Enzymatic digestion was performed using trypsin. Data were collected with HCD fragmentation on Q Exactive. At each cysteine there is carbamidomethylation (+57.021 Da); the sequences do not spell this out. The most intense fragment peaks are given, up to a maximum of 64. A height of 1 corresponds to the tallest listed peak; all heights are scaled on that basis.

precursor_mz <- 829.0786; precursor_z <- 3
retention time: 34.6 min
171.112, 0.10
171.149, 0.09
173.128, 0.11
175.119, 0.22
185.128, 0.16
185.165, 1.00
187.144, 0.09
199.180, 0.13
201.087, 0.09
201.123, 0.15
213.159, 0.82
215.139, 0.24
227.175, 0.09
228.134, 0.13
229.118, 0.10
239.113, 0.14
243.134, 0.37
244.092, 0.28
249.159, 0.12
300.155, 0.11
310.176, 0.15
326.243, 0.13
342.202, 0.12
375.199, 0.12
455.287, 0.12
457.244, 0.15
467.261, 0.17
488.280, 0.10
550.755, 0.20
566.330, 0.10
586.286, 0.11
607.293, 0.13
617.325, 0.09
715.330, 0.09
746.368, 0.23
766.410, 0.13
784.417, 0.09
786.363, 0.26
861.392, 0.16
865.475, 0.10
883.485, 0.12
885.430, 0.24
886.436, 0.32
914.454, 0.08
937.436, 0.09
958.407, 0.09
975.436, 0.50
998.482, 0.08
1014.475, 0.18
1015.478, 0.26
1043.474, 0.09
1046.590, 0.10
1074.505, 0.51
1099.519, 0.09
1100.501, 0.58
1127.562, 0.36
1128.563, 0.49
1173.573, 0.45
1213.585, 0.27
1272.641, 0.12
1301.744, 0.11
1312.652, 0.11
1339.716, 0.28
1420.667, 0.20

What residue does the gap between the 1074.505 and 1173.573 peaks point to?
They sit 99.068 apart, and that matches valine (V) (residue mass 99.068).

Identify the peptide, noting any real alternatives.
YLGGHN[Deamidated]DTLAGLVVVNDEELAER
P(correct): 85%
Could also be: none of these 15%

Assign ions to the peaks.
- 175.12: y1
- 228.13: internal LGG
- 249.16: a2
- 375.20: y3
- 488.28: y4
- 550.76: b11 2+
- 607.29: b12 2+
- 617.33: y5
- 746.37: y6
- 861.39: y7
- 958.41: y8-NH3
- 975.44: y8
- 1015.48: a10
- 1043.47: b10
- 1074.51: y9
- 1100.50: b11
- 1173.57: y10
- 1213.59: b12
- 1272.64: y11
- 1312.65: b13

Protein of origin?
Cys/Met metabolism pyridoxal-phosphate-dependent protein (Cthe_2799, A3DJ69, Acetivibrio thermocellus), residues 205 to 227.

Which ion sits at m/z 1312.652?
What appears at m/z 1312.652 is b13, namely the first 13 residues (YLGGHNDTLAGLV), charge 1+.

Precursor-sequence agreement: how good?
We calculate m/z 829.0784, so the error is +0.3 ppm.